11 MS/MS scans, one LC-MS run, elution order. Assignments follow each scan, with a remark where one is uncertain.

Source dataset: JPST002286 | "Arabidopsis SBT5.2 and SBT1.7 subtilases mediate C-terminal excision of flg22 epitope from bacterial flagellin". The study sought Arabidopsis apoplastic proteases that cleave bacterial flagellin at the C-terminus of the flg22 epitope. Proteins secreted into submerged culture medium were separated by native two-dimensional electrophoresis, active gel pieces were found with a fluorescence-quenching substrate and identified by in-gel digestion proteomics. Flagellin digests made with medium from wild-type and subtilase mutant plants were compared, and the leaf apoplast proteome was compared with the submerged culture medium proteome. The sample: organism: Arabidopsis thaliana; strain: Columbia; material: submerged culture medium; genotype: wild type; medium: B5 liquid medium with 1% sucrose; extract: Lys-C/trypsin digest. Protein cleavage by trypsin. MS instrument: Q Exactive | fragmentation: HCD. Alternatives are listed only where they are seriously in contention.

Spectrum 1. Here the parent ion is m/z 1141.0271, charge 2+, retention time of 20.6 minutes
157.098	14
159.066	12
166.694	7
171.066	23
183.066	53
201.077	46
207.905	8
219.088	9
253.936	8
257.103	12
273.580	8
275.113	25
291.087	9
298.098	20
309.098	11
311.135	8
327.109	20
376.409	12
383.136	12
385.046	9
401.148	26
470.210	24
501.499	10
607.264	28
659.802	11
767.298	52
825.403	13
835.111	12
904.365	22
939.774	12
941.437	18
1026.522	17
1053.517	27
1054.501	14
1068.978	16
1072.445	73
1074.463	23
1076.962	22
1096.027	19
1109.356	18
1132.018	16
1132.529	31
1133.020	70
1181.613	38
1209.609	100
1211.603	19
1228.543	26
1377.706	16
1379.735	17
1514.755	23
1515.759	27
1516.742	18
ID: SPPVC(cam)AGRVEGVPAHC(cam)HC(cam)YK 90%
Peaks accounted for:
- b12, 1209.609
- y8, 1072.445
- y5, 767.298
- a12, 1181.613
- precursor-NH3 2+, 1132.529
- y4, 607.264
- b10, 1053.517
- b15 isotope, 1515.759
- y10, 1228.543
- y3, 470.210
- b15, 1514.755
- y6, 904.365
- b14, 1377.706
- precursor-H2O 2+, 1132.018
- a2, 157.098
- b8, 825.403

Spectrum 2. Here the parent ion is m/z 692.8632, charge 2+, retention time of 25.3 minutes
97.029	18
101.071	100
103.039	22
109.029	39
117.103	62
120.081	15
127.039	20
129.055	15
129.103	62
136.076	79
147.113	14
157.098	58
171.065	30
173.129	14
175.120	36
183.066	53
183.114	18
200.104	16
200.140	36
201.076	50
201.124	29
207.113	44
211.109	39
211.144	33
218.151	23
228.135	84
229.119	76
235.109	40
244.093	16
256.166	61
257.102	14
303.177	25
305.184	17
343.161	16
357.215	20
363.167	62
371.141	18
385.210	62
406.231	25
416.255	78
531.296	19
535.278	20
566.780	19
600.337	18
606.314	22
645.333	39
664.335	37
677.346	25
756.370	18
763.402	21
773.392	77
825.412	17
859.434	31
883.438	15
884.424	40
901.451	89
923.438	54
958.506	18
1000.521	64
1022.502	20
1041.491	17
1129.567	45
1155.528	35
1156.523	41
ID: GVVEVQQNDIQR 99%
Peaks accounted for:
- imm(Q), 101.071
- y7, 901.451
- y6, 773.392
- y8, 1000.521
- a2, 129.103
- b4, 385.210
- b3, 256.166
- b2, 157.098
- y9, 1129.567
- y7-NH3, 884.424
- y5, 645.333
- y1, 175.120
- y2, 303.177
- a4, 357.215
- y4, 531.296
- y6-NH3, 756.370
- internal NDI, 343.161
- y7-H2O, 883.438
Another precursor seems to contribute: YAQVC(cam)VTM(ox)PTAK (2+), giving y1 147.113, y2 218.151, b2 235.109, b3 363.167, y6 664.335, y7 763.402, y8 923.438, y9 1022.502

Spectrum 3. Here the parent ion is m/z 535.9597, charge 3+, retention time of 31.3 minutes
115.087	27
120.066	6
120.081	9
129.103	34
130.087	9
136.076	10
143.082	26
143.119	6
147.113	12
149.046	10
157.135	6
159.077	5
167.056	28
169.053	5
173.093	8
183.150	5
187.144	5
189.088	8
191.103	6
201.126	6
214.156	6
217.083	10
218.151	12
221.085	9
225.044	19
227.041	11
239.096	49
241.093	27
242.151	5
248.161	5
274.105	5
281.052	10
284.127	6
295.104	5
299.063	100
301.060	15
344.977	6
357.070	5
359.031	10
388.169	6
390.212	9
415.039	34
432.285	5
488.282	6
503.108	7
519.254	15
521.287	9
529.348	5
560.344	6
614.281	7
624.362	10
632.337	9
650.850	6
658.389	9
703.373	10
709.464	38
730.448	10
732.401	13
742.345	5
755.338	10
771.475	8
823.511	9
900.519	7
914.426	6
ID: AASELSSHNPPLALAK 90%
Peaks accounted for:
- y7, 709.464
- y1-H2O, 129.103
- a2, 115.087
- b2, 143.082
- y14 2+, 732.401
- y1, 147.113
- y2, 218.151
- y12 2+, 624.362
- y8, 823.511
- y1-NH3, 130.087
- y2-NH3, 201.126
Another precursor seems to contribute: ATEIEVGVVR (2+), giving b2 173.093, y5 529.348, y6 658.389, y7 771.475, y8 900.519

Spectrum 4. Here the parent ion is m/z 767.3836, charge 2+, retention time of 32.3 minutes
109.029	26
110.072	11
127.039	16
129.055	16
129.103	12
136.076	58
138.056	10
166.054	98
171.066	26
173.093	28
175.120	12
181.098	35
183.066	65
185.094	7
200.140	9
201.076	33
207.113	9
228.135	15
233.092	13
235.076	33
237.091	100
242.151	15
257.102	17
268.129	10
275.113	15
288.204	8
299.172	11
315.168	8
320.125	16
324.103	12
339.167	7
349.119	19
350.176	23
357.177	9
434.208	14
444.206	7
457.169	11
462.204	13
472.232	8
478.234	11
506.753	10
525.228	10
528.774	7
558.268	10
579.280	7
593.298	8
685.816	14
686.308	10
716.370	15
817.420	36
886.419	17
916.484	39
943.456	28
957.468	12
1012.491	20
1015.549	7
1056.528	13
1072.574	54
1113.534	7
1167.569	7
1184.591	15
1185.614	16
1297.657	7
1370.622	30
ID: M(ox)SNIGVVTGANGEIR 90%
Peaks accounted for:
- y11, 1072.574
- y9, 916.484
- y8, 817.420
- b2, 235.076
- y7-NH3 2+, 350.176
- b3, 349.119
- y7, 716.370
- a4, 434.208
- b4, 462.204
- y1, 175.120
- internal SNI, 315.168
- y2, 288.204
- y10, 1015.549

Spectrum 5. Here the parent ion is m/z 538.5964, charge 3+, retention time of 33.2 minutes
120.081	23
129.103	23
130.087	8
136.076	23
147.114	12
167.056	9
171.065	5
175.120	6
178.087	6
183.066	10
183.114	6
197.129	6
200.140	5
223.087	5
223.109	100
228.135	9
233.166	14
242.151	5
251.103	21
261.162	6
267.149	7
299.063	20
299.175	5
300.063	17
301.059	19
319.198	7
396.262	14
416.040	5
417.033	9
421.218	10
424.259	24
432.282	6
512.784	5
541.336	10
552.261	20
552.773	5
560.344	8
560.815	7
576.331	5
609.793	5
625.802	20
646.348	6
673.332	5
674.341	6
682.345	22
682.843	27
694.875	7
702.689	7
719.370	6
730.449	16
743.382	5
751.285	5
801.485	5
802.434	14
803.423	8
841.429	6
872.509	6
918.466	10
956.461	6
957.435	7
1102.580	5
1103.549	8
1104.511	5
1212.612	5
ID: SYLFFDGRHNTEK 99%
Peaks accounted for:
- a2, 223.109
- y11 2+ isotope, 682.843
- imm(F), 120.081
- imm(Y), 136.076
- y1-H2O, 129.103
- y11 2+, 682.345
- b2, 251.103
- y10 2+, 625.802
- y9 2+, 552.261
- y1, 147.114
- y7 2+, 421.218
- y1-NH3, 130.087
- y7, 841.429
- y8, 956.461
- y11-H2O 2+, 673.332

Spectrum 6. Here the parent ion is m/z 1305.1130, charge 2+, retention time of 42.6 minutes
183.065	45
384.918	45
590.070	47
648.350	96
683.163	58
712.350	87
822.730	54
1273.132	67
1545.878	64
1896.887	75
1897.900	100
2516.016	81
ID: TTTHKYMIEFMNATEVTHSDPR 60%
Peaks accounted for:
- b16, 1897.900
- y6, 712.350

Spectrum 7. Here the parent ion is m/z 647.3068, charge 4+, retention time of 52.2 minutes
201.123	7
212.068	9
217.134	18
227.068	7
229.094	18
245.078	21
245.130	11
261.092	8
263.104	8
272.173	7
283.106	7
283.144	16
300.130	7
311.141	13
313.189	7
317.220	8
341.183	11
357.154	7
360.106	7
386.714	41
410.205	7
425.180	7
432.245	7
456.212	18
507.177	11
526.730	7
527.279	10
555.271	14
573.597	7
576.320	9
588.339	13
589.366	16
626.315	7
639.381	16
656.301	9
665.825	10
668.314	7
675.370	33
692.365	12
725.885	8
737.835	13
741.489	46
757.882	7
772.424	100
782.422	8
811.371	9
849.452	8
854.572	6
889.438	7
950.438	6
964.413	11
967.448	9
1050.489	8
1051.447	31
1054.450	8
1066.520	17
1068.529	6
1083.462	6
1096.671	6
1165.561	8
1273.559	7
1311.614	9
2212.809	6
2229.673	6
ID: NNAGYPHNVVFDEDEIPSGVDVAK 90%
Peaks accounted for:
- y8, 772.424
- y8 2+, 386.714
- y7, 675.370
- b2, 229.094
- internal PSGVD, 456.212
- b10, 1066.520
- y6, 588.339
- internal PSGV, 341.183
- internal FDED, 507.177
- b9, 967.448
- b2-NH3, 212.068
- y3, 317.220
- b3-NH3, 283.106
- internal DED, 360.106
- b3, 300.130
- b4, 357.154
- y2-NH3, 201.123
- internal NVV, 313.189
- y4, 432.245

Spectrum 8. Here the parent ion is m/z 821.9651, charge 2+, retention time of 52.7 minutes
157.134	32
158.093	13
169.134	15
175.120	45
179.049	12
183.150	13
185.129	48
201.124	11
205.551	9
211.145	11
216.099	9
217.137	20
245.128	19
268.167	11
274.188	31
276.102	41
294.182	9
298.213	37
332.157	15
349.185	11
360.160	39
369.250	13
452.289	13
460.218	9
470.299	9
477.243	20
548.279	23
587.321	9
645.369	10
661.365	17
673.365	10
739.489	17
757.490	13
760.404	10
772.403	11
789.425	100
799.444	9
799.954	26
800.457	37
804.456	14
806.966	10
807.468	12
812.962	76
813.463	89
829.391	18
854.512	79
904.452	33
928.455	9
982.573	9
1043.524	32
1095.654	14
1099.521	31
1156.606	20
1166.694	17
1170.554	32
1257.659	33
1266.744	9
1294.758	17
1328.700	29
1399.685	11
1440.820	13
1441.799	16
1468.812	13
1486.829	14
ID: ALLATIRDQLAGASSR 99%
Peaks accounted for:
- y8, 789.425
- precursor-NH3 2+, 813.463
- b8, 854.512
- precursor-H2O 2+, 812.962
- b2, 185.129
- y1, 175.120
- b3, 298.213
- y12-NH3, 1257.659
- y9, 904.452
- a2, 157.134
- y10-NH3, 1043.524
- y13-NH3, 1328.700
- y6, 548.279
- y5, 477.243
- y11-NH3, 1156.606
- y2-NH3, 245.128
- b13, 1294.758
- y7, 661.365
- b7, 739.489
- b11, 1166.694
- y3-NH3, 332.157
- b10, 1095.654
- b5-H2O, 452.289
- b15, 1468.812
- y1-NH3, 158.093
- b4, 369.250
- a15, 1440.820
- y3, 349.185
- y8-NH3, 772.403
- y13 2+, 673.365
- b9, 982.573
- y11 2+, 587.321
- internal GAS, 216.099
- b5, 470.299
- y5-NH3, 460.218
Another precursor seems to contribute: IMDIAGNVNYYDVR (2+), giving y2 274.188, b3 360.160, y6 829.391, b9 928.455, y9 1099.521, y10 1170.554

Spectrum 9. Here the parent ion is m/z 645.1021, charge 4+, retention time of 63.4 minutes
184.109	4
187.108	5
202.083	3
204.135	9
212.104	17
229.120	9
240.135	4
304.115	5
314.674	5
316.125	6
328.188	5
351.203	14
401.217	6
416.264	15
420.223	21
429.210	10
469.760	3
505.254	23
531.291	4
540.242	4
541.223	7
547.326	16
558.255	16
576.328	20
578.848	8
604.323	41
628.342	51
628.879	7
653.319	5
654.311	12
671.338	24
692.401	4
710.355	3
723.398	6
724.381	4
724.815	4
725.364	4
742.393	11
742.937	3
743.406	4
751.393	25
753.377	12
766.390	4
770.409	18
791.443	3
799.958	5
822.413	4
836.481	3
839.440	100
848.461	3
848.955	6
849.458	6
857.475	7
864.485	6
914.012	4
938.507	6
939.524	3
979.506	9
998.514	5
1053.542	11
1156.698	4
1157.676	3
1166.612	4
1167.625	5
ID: RSFNVFLDNTQVGSRPIVPVFGK 99%
Peaks accounted for:
- b5, 604.323
- b6, 751.393
- b4, 505.254
- a5, 576.328
- y5, 547.326
- y3, 351.203
- y2, 204.135
- b8, 979.506
- y11 2+, 578.848
- y16 2+, 857.475
- y16-NH3 2+ isotope, 849.458
- a6, 723.398
- y16-NH3 2+, 848.955
- y2-NH3, 187.108
- b11-NH3 2+, 653.319
- y15 2+, 799.958
- y17 2+, 914.012
- y11, 1156.698
- y15-NH3 2+, 791.443
- y14 2+, 742.937
- y16-H2O 2+, 848.461

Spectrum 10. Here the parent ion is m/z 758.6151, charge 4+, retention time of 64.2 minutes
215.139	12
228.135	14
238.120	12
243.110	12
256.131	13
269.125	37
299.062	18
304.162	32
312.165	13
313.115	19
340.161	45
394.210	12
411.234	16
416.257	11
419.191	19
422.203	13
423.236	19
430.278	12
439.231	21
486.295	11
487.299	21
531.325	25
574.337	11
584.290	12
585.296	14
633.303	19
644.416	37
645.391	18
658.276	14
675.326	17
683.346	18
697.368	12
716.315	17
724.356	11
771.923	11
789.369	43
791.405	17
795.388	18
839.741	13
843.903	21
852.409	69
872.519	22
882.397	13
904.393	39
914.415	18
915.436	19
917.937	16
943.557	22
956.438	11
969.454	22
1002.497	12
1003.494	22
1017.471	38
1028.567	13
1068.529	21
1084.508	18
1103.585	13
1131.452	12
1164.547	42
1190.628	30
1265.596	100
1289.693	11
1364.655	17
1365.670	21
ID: DSQGKPPGM(ox)IGIMPGNAVTFIDNHDTFR 90%
Peaks accounted for:
- y10, 1265.596
- y15 2+, 852.409
- internal PGNA, 340.161
- y6, 789.369
- y9, 1164.547
- y7, 904.393
- y8, 1017.471
- internal PGN, 269.125
- y11 isotope, 1365.670
- internal PGNAV, 439.231
- y15-NH3 2+, 843.903
- b3-H2O, 313.115
- y3, 423.236
- y10 2+, 633.303
- b11, 1084.508
- b9, 914.415
- y11, 1364.655
- y5, 675.326
- y16 2+, 917.937
- internal QGKP, 411.234
- internal GNA, 243.110

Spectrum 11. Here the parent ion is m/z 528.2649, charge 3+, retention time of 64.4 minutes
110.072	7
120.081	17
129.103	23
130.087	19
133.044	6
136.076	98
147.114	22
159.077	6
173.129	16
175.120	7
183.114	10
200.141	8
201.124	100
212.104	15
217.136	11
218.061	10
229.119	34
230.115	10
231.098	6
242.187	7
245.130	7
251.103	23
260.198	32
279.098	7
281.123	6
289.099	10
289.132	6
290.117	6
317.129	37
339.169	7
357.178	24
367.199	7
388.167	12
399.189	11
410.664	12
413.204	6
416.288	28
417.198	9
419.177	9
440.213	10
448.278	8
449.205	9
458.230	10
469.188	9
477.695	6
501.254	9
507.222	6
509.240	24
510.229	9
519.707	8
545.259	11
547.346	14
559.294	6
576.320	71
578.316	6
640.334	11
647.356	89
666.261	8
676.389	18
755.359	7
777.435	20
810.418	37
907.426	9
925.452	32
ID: DLQTSIDYAC(cam)GVLK 99%
Peaks accounted for:
- a2, 201.124
- imm(Y), 136.076
- y6, 647.356
- y5, 576.320
- internal C(cam)GV, 317.129
- y7, 810.418
- b2, 229.119
- y8, 925.452
- y2, 260.198
- y4, 416.288
- b3, 357.178
- y1-H2O, 129.103
- internal DY-CO, 251.103
- y1, 147.114
- y1-NH3, 130.087
- internal QT-H2O, 212.104
- internal AC(cam)GV, 388.167
- b6-H2O, 640.334
- b5, 545.259
- internal QT, 230.115
- b4, 458.230
- internal AC(cam)G, 289.099
- internal C(cam)G, 218.061
- b4-H2O, 440.213
- y8-H2O, 907.426
- internal TSID, 417.198
- b7-H2O, 755.359
- b3-H2O, 339.169
- internal DY, 279.098
- y2-H2O, 242.187
- y5-NH3, 559.294
- imm(C(cam)), 133.044